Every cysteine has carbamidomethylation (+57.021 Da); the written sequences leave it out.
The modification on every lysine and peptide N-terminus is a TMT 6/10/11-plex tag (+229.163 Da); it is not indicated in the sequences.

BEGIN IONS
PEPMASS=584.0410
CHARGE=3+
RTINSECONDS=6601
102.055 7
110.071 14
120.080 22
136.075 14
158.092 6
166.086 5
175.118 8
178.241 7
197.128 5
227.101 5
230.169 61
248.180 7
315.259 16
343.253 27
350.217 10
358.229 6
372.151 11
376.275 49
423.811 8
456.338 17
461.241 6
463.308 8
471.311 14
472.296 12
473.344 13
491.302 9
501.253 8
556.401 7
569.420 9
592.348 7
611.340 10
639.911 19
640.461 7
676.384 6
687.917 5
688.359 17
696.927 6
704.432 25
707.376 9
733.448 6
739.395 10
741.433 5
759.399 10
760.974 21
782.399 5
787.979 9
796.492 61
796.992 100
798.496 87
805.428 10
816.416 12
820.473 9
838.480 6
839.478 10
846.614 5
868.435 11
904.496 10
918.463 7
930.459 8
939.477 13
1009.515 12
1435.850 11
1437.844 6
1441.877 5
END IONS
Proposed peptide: IEGFEVLKK
Chance of being right: 0.99
Mass error: +0.2 ppm
Share of listed intensity explained: 31%
Bonds covered: 6 of 8
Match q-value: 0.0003
Protein match: Protein phosphatase 1 regulatory subunit 7 (PPP1R7, A0ABI7XGP7)
Residues: 85-93
Peak assignments: 102.055 immonium E, 120.080 immonium F, 230.169 tag ion, 315.259 a1, 343.253 b1, 376.275 y1, 423.811 y3(2+), 472.296 b2, 473.344 y4(2+), 639.911 y7(2+), 676.384 b4, 687.917 b8(2+), 704.432 y8(2+), 805.428 b5, 846.614 y3, 904.496 b6

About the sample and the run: organism=Felis catus. Sample conditions: material: kidney cortex. Digest: trypsin. Recorded on Orbitrap Fusion Lumos.